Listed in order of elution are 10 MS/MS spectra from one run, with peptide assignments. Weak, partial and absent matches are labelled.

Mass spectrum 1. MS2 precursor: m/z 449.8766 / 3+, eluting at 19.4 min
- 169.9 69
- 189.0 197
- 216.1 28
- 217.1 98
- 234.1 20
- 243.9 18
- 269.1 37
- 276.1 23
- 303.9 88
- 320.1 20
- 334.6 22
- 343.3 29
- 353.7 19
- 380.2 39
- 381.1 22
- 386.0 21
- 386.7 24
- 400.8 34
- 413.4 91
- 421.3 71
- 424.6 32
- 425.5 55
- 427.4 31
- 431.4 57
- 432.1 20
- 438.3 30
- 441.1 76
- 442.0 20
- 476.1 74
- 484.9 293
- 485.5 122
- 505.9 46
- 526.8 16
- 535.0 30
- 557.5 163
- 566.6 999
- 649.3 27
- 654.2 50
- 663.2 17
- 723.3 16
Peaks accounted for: 189.0 -> a2 | 217.1 -> b2 | 343.3 -> y7²⁺ | 380.2 -> b3 | 427.4 -> y9²⁺ | 431.4 -> b8²⁺ | 484.9 -> y10²⁺ | 557.5 -> y11-H2O²⁺ | 566.6 -> y11²⁺
Assignment: ESYDAPPTPSGAR
Assignment confidence: 0.55
Observed mass: 1346.608 Da

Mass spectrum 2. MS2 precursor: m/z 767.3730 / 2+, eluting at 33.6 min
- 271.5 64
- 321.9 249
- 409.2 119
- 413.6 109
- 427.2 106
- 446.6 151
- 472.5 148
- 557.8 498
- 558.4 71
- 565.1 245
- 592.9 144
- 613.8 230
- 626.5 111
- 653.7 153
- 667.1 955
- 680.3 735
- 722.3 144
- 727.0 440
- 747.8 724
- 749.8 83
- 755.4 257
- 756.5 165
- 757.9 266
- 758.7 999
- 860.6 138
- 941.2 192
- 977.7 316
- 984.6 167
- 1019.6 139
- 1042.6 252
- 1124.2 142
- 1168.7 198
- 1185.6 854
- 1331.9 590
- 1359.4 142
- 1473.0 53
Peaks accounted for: 680.3 -> y5 | 755.4 -> b7 | 758.7 -> p-H2O²⁺ | 977.7 -> y8 | 1168.7 -> b11-NH3 | 1185.6 -> b11 | 1359.4 -> b12
Assignment: GRVEDVVVSDEC[+71.0371]R
Assignment confidence: 0.90
Protein match: Glucosamine 6-phosphate N-acetyltransferase (GNPNAT1, Q96EK6); Organism: Homo sapiens; Observed mass: 1532.731 Da

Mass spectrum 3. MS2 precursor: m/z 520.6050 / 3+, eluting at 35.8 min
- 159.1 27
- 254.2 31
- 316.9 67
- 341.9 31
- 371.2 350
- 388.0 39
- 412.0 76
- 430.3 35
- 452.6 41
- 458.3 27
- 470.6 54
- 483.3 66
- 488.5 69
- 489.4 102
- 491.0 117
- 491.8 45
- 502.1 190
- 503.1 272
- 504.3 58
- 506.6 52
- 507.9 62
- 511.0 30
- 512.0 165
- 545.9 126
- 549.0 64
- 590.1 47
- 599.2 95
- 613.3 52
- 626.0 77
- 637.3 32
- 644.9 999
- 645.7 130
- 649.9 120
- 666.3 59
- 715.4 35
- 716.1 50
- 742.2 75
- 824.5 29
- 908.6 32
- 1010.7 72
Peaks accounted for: 316.9 -> b3 | 371.2 -> b7²⁺ | 412.0 -> b4-H2O | 590.1 -> b12-H2O²⁺ | 599.2 -> b12²⁺ | 644.9 -> b6 | 645.7 -> b6 isotope | 649.9 -> b13²⁺ | 742.2 -> b7
Assignment: AAC[+71.0371]LQSPALGLTTWG
Assignment confidence: 0.90
Protein match: Isoform 2 of Solute carrier family 35 member F2 (SLC35F2, Q8IXU6-2); Organism: Homo sapiens; Observed mass: 1558.793 Da

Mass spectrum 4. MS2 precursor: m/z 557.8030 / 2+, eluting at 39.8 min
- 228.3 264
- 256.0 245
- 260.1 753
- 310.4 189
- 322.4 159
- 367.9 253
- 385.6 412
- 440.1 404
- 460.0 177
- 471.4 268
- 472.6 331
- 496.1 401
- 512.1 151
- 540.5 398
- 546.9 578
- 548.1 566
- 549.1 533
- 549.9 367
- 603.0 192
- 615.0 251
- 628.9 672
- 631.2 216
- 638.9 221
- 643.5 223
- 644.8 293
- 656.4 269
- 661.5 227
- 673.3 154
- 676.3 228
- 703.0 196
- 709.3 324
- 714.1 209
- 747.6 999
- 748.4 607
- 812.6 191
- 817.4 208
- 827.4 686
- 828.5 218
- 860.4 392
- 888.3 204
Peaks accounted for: 322.4 -> y7²⁺ | 471.4 -> y5 | 472.6 -> b4 | 643.5 -> y7 | 812.6 -> b8 | 827.4 -> y9 | 828.5 -> y9 isotope
Assignment: C[+71.0371]ILAGDPAVGK
Assignment confidence: 0.90
Protein match: Intraflagellar transport protein 27 homolog (IFT27, Q9BW83); Organism: Homo sapiens; Observed mass: 1113.591 Da

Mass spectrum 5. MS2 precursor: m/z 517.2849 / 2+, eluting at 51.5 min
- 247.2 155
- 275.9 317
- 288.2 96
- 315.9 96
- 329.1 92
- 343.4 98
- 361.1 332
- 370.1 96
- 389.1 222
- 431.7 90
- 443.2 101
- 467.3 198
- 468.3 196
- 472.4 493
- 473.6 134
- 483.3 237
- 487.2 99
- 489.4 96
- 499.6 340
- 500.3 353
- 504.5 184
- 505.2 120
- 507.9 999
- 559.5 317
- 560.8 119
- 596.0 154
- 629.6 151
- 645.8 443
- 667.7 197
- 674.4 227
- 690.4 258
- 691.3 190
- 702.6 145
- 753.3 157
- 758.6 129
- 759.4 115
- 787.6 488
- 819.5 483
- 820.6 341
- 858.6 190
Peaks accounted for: 288.2 -> y2 | 467.3 -> y8²⁺ | 472.4 -> y4 | 507.9 -> p-H2O²⁺ | 559.5 -> y5 | 690.4 -> y6 | 819.5 -> y7 | 858.6 -> b8
Assignment: VNEMSAILR isolated at M+1
Assignment confidence: 0.90
Modified residues: none; Chemical formula: C43H77N13O14S; Observed mass: 1032.555 Da (M+1 peak)

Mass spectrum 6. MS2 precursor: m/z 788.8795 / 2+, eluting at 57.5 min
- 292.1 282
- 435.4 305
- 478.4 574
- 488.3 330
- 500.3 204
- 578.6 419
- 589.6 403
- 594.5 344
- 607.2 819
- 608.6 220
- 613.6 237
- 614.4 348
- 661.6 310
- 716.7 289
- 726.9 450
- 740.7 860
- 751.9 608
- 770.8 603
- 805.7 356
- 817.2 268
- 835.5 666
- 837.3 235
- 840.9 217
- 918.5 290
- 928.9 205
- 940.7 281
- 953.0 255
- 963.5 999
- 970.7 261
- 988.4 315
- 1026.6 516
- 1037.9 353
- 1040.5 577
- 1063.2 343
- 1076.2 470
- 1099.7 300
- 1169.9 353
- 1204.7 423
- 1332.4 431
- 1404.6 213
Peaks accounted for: 478.4 -> y3 | 607.2 -> y4 | 614.4 -> b5 | 835.5 -> y6 | 963.5 -> y7 | 970.7 -> b8 | 1099.7 -> b9 | 1204.7 -> y9 | 1332.4 -> y10
Assignment: LMQQLQDLEEC[+71.0371]R
Assignment confidence: 0.90
Protein match: Protein LZIC (LZIC, Q8WZA0); Organism: Homo sapiens; Observed mass: 1575.744 Da

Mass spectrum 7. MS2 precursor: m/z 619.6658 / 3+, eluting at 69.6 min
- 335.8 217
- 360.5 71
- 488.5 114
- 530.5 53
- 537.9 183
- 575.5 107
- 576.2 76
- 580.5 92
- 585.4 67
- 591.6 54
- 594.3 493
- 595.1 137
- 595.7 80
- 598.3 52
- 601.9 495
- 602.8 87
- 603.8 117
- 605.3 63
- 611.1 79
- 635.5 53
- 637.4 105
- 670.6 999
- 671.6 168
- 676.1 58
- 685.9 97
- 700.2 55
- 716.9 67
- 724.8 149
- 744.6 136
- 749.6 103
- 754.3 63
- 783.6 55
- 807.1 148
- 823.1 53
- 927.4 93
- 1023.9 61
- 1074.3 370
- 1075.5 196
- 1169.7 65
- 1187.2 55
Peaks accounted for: 335.8 -> y6²⁺ | 360.5 -> y3 | 530.5 -> y9²⁺ | 537.9 -> b10²⁺ | 585.4 -> b11-H2O²⁺ | 594.3 -> b11²⁺ | 670.6 -> y6 | 671.6 -> y6 isotope | 749.6 -> b14²⁺ | 783.6 -> y7 | 927.4 -> b9 | 1169.7 -> b11-H2O
Assignment: VNGLEEGVEFLPVNNVK
Assignment confidence: 0.90
Modified residues: none; Chemical formula: C83H133N21O27; Protein match: Suppressor of tumorigenicity 14 protein (ST14, Q9Y5Y6); Organism: Homo sapiens; Observed mass: 1855.976 Da

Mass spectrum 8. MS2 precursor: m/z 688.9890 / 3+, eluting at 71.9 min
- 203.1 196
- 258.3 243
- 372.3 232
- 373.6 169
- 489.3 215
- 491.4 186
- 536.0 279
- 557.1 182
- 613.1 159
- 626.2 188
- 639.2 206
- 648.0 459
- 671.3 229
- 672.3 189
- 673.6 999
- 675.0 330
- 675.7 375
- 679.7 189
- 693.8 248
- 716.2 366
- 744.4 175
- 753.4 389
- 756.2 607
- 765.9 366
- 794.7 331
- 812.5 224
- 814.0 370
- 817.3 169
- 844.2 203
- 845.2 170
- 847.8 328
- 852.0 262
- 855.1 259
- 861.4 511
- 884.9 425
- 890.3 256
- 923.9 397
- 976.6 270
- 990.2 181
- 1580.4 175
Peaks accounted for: 372.3 -> y3 | 536.0 -> b4 | 675.7 -> b11²⁺ | 716.2 -> y6 | 744.4 -> b6-H2O | 847.8 -> b14²⁺ | 861.4 -> b7 | 976.6 -> y8 | 1580.4 -> b13
Assignment: YEGWPEVVEMEGC[+71.0371]IPQK
Assignment confidence: 0.90
Protein match: Protein FAM3C (FAM3C, Q92520); Organism: Homo sapiens; Observed mass: 2063.945 Da

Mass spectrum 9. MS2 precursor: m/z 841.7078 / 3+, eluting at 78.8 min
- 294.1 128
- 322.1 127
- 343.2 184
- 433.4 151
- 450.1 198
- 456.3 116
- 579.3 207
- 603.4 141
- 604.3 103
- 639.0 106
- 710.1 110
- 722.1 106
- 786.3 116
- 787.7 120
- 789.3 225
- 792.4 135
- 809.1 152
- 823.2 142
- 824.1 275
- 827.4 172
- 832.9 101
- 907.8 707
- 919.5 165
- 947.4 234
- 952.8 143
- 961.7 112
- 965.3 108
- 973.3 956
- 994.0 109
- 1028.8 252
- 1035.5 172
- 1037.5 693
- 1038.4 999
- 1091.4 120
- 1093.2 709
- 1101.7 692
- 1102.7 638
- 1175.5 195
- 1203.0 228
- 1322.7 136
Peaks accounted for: 294.1 -> a2 | 322.1 -> b2 | 343.2 -> y3 | 450.1 -> b3 | 456.3 -> y4 | 579.3 -> b4 | 603.4 -> y5 | 710.1 -> b5 | 722.1 -> y11²⁺ | 786.3 -> y12²⁺ | 789.3 -> y6 | 823.2 -> b6 | 907.8 -> y14²⁺ | 973.3 -> y15²⁺ | 1037.5 -> y16²⁺ | 1091.4 -> b16²⁺ | 1101.7 -> y17²⁺
Assignment: C[+71.0371]FQEMLEEEEEHEWFIPAR
Assignment confidence: 0.90
Protein match: Polyadenylate-binding protein-interacting protein 2 (PAIP2, Q9BPZ3); Organism: Homo sapiens; Observed mass: 2522.102 Da

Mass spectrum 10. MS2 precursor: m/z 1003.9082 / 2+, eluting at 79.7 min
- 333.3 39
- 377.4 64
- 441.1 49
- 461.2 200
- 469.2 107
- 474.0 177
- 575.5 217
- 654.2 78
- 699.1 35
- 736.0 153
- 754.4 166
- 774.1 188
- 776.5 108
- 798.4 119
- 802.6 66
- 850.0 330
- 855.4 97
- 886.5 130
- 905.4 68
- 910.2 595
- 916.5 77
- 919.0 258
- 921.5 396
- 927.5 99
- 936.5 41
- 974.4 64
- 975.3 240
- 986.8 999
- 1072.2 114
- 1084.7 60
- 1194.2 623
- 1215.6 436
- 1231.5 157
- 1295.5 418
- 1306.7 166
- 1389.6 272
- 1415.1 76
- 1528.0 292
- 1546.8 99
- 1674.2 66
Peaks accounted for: 333.3 -> y2 | 461.2 -> y3 | 469.2 -> b4-H2O | 905.4 -> b7-H2O | 921.5 -> y7 | 1084.7 -> y8 | 1215.6 -> y9 | 1389.6 -> y10 | 1546.8 -> b12
Assignment: EEDIMC[+71.0371]MYEAEMQWK
Assignment confidence: 0.90
Protein match: NADH dehydrogenase [ubiquinone] 1 beta subcomplex subunit 10 (NDUFB10, O96000); Organism: Homo sapiens; Observed mass: 2005.802 Da

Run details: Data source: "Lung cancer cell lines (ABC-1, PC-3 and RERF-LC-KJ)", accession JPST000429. The material is from Homo sapiens. Label-free whole-proteome profiling of three human lung adenocarcinoma cell lines (ABC-1, PC-3 and RERF-LC-KJ). Each cell line appears to have been analysed in three runs, each split into numbered fractions. Sample conditions: strain: RERF-LC-KJ; material: cells; health: lung adenocarcinoma. The protease here was trypsin. The instrument was LTQ Orbitrap, and the fragmentation method was CID. The fragment scans are low resolution (about ±0.5 m/z).